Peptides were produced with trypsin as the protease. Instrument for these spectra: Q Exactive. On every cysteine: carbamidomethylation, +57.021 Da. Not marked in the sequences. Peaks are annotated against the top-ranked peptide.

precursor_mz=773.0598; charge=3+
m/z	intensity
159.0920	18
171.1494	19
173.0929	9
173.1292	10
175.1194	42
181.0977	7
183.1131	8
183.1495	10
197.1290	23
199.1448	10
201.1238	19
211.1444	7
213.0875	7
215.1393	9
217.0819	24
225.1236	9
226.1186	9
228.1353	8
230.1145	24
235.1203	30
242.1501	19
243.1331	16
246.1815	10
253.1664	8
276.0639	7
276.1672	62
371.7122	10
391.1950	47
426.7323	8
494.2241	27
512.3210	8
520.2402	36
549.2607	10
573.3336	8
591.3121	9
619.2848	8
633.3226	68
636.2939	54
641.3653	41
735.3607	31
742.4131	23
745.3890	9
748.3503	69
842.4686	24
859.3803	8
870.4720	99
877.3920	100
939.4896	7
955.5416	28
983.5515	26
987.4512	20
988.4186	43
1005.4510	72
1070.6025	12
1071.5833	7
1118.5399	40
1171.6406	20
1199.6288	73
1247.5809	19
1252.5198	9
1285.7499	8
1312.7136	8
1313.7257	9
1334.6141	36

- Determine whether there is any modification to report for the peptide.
  Modifications to report: none.

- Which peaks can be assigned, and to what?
  m/z 173.13: internal-IS-CO
m/z 175.12: y1+
m/z 183.11: internal-IS-H2O
m/z 201.12: internal-IS
m/z 215.14: internal-EL-CO
m/z 217.08: internal-SE
m/z 225.12: internal-EL-H2O
m/z 230.11: internal-TQ
m/z 242.15: internal-QI
m/z 243.13: internal-EL
m/z 253.17: b2-NH3+
m/z 371.71: b6++
m/z 391.20: y3+
m/z 426.73: b7-H2O++
m/z 494.22: y8-H2O++
m/z 512.32: b4+
m/z 520.24: y4+
m/z 591.31: b10-H2O++
m/z 633.32: y5+
m/z 641.37: b5+
m/z 735.36: y18+++
m/z 742.41: b6+
m/z 748.35: y6+
m/z 859.38: y7-H2O+
m/z 870.47: b7+
m/z 877.39: y7+
m/z 983.55: b8+
m/z 987.45: y8-H2O+
m/z 988.42: y8-NH3+
m/z 1005.45: y8+
m/z 1118.54: y9+
m/z 1171.64: a10+
m/z 1199.63: b10+
m/z 1247.58: y10+
m/z 1312.71: b11+
m/z 1313.73: b11+ iso1
m/z 1334.61: y11+

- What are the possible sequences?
  IRELETQISELQEDLESER (confident, 99%)